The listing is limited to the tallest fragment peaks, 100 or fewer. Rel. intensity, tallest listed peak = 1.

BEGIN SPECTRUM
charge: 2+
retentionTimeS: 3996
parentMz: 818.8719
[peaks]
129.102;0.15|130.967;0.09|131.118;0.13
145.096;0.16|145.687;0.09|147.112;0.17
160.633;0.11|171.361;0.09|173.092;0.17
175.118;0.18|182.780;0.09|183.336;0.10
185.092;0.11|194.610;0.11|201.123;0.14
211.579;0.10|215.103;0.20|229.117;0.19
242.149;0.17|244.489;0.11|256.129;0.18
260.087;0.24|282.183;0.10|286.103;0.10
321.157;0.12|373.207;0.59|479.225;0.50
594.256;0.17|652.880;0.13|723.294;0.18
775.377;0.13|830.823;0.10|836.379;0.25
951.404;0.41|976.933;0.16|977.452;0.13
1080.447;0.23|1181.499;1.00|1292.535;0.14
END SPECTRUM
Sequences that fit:
#1 VDIQTEDLEDGTC(pam)K (prob. 0.90)
PTMs: propionamide on C13
Elemental formula: C66H109N17O29S
Calculated mass: 1635.7298 Da
Precursor mass error: -0.3 ppm
Intensity explained: 53%
Bond coverage: 10 of 13
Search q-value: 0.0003
Observed mass: 1635.729 Da
Fragment assignments: 129.102 -> y1-H2O | 147.112 -> y1 | 201.123 -> internal DI-CO | 215.103 -> b2 | 229.117 -> internal DI | 242.149 -> internal IQ | 321.157 -> y2 | 479.225 -> y4 | 594.256 -> y5 | 723.294 -> y6 | 836.379 -> y7 | 951.404 -> y8 | 1080.447 -> y9 | 1181.499 -> y10 | 1292.535 -> y11-NH3

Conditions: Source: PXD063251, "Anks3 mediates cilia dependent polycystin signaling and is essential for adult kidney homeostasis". The material is from Mus musculus. The sample: strain: Pkd1 flox/flox; Pax8rtTA; TetOCre; material: primary kidney cell culture; extract: anti-Anks3 immunoprecipitate, 75 kDa gel band. The sample was digested using trypsin. Instrument for these spectra: Q Exactive Plus.